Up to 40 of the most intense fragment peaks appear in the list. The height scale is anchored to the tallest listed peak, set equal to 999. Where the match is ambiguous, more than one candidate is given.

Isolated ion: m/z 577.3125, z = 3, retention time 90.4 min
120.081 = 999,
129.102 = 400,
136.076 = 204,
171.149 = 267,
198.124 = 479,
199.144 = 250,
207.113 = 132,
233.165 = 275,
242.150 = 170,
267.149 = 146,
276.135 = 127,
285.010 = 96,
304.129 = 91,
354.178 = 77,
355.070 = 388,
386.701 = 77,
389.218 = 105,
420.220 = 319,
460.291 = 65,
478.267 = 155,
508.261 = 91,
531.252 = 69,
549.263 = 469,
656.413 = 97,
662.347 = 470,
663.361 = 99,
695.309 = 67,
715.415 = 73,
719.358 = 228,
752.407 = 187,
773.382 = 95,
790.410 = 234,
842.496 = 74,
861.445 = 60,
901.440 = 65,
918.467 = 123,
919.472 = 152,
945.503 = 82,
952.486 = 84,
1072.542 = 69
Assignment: VVLQFAGPGAQLESSAR, 99%
Chemical formula: C76H124N22O24; Calculated mass: 1728.9159 Da; Precursor error: -0.1 ppm; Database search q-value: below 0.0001; Measured neutral mass: 1728.916 Da; Residues whose order the peaks leave open: L3-A6, S14-R17
What each peak is: 120.081 is immonium F | 662.347 is y6 | 549.263 is y5 | 420.220 is y4 | 171.149 is a2 | 199.144 is b2 | 790.410 is y7 | 242.150 is int. LQ | 276.135 is int. QF | 918.467 is y9 | 389.218 is int. LQF | 773.382 is y7-NH3 | 508.261 is y10²⁺ | 354.178 is int. PGAQ | 386.701 is y7-H2O²⁺ | 715.415 is b7 | 531.252 is y5-H2O | 1072.542 is y11 | 901.440 is y9-NH3 | 861.445 is y8

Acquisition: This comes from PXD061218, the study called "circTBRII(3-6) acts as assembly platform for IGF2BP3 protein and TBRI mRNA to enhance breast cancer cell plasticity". The sample originates from Homo sapiens. Sample conditions: strain: MDA-MB-231; material: cell lysate; extract: RNA pull-down with biotinylated antisense probe, on-bead tryptic digest. The digestion used trypsin. Instrument used: Orbitrap Exploris 480. Fragmentation used: HCD.